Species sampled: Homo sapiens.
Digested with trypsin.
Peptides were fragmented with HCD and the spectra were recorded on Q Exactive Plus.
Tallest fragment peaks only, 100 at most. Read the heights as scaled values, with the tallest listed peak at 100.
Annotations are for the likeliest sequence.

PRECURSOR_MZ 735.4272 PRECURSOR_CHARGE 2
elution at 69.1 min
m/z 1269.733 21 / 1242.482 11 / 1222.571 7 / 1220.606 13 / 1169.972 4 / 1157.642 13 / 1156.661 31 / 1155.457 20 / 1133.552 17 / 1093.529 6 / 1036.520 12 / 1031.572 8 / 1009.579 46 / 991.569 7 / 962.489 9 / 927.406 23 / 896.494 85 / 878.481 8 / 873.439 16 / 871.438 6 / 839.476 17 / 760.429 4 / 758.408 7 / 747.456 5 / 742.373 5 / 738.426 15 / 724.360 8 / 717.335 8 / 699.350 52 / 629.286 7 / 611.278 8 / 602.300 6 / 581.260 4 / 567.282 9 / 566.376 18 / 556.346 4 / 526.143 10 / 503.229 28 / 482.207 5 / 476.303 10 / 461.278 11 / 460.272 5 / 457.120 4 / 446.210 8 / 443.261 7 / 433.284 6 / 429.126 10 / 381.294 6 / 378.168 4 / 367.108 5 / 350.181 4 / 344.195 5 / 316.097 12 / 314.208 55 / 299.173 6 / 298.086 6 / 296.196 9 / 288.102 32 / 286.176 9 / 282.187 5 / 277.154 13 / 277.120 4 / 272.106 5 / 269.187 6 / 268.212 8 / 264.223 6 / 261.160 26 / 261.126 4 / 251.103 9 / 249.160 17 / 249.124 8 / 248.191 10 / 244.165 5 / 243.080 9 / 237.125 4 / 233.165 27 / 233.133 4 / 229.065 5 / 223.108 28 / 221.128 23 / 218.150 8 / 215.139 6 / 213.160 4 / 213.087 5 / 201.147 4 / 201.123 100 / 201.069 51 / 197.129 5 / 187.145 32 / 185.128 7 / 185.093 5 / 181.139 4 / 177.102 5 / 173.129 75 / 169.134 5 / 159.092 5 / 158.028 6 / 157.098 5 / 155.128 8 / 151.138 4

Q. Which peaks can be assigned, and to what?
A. 155.128 y1+, 268.212 y2+, 381.294 y3+, 566.376 y5+, 738.426 y7+, 839.476 y8+, 896.494 y9+, 1009.579 y10+, 1156.661 y11+, 1269.733 y12+, 201.123 b2+, 314.208 b3+, 461.278 b4+, 878.481 y9-H2O+, 991.569 y10-H2O+, 296.196 b3-H2O+, 443.261 b4-H2O+, 556.346 b5-H2O+, 173.129 a2+, 433.284 a4+, 299.173 internal-GQL

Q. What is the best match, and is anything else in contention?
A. TVLFLGTGDGQLLK(+8.01) (almost certain)

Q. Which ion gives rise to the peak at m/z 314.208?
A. The peak at m/z 314.208 is assigned to b3+, which represents the first 3 residues (TVL), charge 1+.

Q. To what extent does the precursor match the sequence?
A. That is an error of +1.2 ppm, since the calculated m/z is 735.4263.